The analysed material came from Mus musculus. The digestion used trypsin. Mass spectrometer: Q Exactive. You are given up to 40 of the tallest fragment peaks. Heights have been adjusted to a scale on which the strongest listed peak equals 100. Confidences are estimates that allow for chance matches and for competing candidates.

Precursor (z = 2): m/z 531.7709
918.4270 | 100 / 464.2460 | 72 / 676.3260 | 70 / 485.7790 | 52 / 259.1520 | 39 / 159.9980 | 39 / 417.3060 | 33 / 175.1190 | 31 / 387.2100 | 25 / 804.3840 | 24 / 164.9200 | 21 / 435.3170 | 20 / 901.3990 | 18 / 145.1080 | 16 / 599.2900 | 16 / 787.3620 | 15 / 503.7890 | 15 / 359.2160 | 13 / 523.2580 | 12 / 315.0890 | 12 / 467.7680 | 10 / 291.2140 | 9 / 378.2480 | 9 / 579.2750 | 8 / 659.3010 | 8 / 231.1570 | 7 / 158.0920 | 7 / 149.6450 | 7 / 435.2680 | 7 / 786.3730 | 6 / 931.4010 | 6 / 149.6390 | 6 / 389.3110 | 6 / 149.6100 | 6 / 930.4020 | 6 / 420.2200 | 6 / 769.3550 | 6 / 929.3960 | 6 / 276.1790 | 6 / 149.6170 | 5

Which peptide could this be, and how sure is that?
1) (itraq4)-NQPDTSTR 90%

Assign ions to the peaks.
145.1080 (cleaved tag), 158.0920 (y1-NH3+), 175.1190 (y1+), 231.1570 (a1+), 259.1520 (b1+), 359.2160 (a2+), 387.2100 (b2+), 464.2460 (y4+), 523.2580 (precursor-NH3++), 579.2750 (y5+), 599.2900 (b4+), 659.3010 (y6-NH3+), 676.3260 (y6+), 769.3550 (b6-H2O+), 786.3730 (y7-H2O+), 787.3620 (b6+), 804.3840 (y7+)

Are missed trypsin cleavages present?
Zero.

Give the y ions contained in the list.
y1, y4, y5, y6 and y7.